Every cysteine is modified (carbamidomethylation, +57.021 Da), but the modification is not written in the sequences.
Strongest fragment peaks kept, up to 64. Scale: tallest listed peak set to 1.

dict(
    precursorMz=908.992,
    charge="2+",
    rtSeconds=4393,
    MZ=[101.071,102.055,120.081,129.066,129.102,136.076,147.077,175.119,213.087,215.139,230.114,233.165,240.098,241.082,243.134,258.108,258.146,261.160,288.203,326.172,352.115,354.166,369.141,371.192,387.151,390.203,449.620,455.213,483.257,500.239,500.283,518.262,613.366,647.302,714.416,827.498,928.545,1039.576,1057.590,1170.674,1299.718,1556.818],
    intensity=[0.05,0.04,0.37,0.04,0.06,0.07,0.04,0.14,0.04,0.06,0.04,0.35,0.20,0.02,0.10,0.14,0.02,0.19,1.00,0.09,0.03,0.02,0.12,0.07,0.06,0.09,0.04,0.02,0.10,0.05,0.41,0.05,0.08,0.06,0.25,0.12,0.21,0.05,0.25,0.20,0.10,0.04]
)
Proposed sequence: FLEQELETITIPDLR, probability 99%
Matched intensity: 93%
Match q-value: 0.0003
Protein's organism: Equus caballus
Observed mass: 1815.969 Da
Stretches of unproven order: F1-L2, P12-D13
Matched peaks: 288.20 = y2 | 500.28 = y4 | 120.08 = immonium F | 233.17 = a2 | 1057.59 = y9 | 714.42 = y6 | 928.55 = y8 | 1170.67 = y10 | 240.10 = int. EQ-H2O | 261.16 = b2 | 175.12 = y1 | 258.11 = int. EQ | 369.14 = int. EQE-H2O | 827.50 = y7 | 243.13 = int. LE | 483.26 = y4-NH3 | 1299.72 = y11 | 390.20 = b3 | 326.17 = int. IPD | 613.37 = y5 | 371.19 = int. LEQ | 215.14 = int. TI | 647.30 = b5 | 387.15 = int. EQE | 518.26 = b4 | 1039.58 = y9-H2O | 500.24 = int. LEQE | 101.07 = immonium Q | 102.06 = immonium E | 213.09 = int. PD | 230.11 = int. EQ-CO | 1556.82 = y13

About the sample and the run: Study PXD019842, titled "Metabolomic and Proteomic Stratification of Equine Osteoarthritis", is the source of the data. Sample: Equus caballus. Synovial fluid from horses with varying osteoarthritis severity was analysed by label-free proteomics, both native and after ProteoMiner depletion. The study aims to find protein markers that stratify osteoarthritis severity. Conditions of this sample: material: synovial fluid; extract: ProteoMiner depleted. The digestion used trypsin. Data acquired on Q Exactive.